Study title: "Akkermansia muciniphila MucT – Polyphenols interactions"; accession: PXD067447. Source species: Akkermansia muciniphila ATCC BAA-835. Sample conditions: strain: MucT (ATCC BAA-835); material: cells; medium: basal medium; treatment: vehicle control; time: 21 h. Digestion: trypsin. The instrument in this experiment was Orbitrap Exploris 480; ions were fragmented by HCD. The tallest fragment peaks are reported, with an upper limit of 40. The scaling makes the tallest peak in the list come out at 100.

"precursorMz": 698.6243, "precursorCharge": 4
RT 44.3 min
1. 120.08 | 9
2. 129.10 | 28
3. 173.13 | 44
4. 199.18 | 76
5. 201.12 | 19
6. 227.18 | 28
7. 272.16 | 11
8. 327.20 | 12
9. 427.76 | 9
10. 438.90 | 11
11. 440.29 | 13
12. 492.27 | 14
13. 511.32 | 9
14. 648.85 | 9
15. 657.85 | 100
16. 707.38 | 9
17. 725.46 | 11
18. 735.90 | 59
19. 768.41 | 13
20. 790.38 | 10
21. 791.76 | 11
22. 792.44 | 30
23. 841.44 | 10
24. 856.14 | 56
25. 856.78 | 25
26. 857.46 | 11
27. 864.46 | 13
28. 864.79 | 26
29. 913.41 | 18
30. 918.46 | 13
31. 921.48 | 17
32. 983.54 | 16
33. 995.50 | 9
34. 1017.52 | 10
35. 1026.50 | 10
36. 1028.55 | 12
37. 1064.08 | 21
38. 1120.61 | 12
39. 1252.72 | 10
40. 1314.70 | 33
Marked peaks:
913.41,y_7
1026.50,y_8 +I
995.50,y_17++
791.76,y_21+++
864.46,y_23+++ +AF
201.12,b_2 +SI
272.16,b_3 +A
768.41,b_21+++
173.13,a_2
120.08,immonium F
864.79,y_23+++ 13C
Candidates:
1) SIAFAIAKAWHEAGAKLIFNYQGER, 90%
Modifications: none
Chemical formula: C130H195N35O34
Calculated monoisotopic mass: 2790.4606 Da
Precursor error: +2.7 ppm
Intensity explained: 21%
Source protein: Enoyl-[acyl-carrier-protein] reductase [NADH] (Amuc_1642, B2UM18)
Species: Akkermansia muciniphila
Residues whose order the peaks leave open: S1-I2, A5-K8, A9-L17, F19-Y21, Q22-R25